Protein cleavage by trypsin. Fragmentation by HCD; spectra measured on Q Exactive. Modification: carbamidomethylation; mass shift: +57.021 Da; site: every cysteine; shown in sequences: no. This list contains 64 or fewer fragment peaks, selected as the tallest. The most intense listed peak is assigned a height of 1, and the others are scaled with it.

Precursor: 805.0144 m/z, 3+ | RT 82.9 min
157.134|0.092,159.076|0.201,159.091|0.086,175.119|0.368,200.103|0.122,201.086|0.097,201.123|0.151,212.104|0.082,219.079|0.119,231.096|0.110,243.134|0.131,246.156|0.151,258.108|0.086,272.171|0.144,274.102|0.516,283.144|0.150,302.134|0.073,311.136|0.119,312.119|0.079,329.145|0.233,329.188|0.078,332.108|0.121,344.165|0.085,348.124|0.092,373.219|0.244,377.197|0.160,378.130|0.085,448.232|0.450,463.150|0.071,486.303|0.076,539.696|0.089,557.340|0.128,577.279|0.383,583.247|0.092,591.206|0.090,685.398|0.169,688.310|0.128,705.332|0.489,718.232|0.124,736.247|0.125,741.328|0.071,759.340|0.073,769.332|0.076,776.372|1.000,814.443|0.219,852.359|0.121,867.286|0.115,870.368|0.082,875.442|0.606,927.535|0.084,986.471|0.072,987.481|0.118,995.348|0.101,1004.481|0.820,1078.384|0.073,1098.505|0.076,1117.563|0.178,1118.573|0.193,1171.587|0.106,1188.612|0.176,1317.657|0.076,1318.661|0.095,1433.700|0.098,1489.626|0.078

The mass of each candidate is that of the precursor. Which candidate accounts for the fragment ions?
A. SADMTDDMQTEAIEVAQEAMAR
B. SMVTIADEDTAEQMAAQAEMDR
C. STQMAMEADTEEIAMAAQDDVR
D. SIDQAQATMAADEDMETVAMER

A - SADMTDDMQTEAIEVAQEAMAR.

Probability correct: 99%
Peak identities: {"b2": 159.08, "y1": 175.12, "internal AQ": 200.10, "internal EA": 201.09, "internal TE": 231.10, "internal IE": 243.13, "y2": 246.16, "internal QE": 258.11, "b3": 274.10, "internal TEA": 302.13, "internal AQE-H2O": 311.14, "internal AQE": 329.15, "internal TDD": 332.11, "y6-H2O++": 344.17, "internal DMT": 348.12, "y3": 377.20, "y4": 448.23, "internal DMTD": 463.15, "y5": 577.28, "y6-NH3": 688.31, "y6": 705.33, "b7-H2O": 718.23, "b7": 736.25, "y7-NH3": 759.34, "y7": 776.37, "b8": 867.29, "y8": 875.44, "y9-H2O": 986.47, "b9": 995.35, "y9": 1004.48, "b10-H2O": 1078.38, "y10": 1117.56, "y10 isotope": 1118.57, "y11-NH3": 1171.59, "y11": 1188.61, "y12": 1317.66, "y12 isotope": 1318.66}